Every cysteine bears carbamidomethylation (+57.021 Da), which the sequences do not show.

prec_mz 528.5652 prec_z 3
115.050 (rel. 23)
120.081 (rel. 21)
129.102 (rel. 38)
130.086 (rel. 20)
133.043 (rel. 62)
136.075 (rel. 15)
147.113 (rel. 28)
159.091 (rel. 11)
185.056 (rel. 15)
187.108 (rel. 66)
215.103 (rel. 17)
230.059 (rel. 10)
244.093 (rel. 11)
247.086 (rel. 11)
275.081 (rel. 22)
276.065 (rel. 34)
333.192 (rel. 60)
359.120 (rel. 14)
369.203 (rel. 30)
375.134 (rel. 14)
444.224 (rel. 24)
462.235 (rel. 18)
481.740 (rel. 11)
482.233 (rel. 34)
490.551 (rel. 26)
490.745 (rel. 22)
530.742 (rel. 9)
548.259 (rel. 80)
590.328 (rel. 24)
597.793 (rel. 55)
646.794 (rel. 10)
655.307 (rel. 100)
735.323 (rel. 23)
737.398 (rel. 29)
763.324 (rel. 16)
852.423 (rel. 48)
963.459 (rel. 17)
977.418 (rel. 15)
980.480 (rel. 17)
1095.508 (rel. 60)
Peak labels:
147.113  y1+ +K
333.192  y2+ +W
462.235  y3+ +E
590.328  y4+ +K
737.398  y5+ +F
369.203  y5++
852.423  y6+ +D
980.480  y7+ +Q
490.745  y7++
1095.508  y8+ +D
548.259  y8++
597.793  y9++ +V
655.307  y10++ +D
735.323  y11++ +C
490.551  y11+++
115.050  b2+ +GG
275.081  b3+ +C
129.102  y1-H2O+
130.086  y1-NH3+
444.224  y3-H2O+
963.459  y7-NH3+
481.740  y7-H2O++
482.233  y7-NH3++
646.794  y10-NH3++
247.086  a3+
187.108  DV-CO internal
215.103  DV internal
244.093  DQ internal
276.065  CD internal
359.120  DQD internal
375.134  CDV internal
120.081  imm. F
133.043  imm. C(cam)
159.091  imm. W
Interpretation: GGCDVDQDFKEWK (99%)
PTMs: only the fixed ones; Calculated mass: 1582.6722 Da; Cleavages seen: 11 of 12; From protein: Outer envelope pore protein 21, chloroplastic (OEP21, Q9SM57); Residues whose order the peaks leave open: none

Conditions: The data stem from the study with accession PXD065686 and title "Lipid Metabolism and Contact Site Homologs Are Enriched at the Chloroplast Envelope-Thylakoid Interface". The material is from Lathyrus oleraceus. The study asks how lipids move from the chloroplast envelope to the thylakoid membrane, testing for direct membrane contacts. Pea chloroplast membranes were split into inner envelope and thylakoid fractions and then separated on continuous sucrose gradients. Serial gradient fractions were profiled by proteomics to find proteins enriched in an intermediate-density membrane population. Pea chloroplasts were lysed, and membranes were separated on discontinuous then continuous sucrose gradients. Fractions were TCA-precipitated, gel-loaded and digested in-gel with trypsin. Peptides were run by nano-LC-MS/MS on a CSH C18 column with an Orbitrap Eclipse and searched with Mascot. The sample: material: chloroplast membrane fraction; extract: sucrose gradient membrane fraction, in-gel tryptic digest. The digestion used trypsin. The peptides were measured on Orbitrap Eclipse.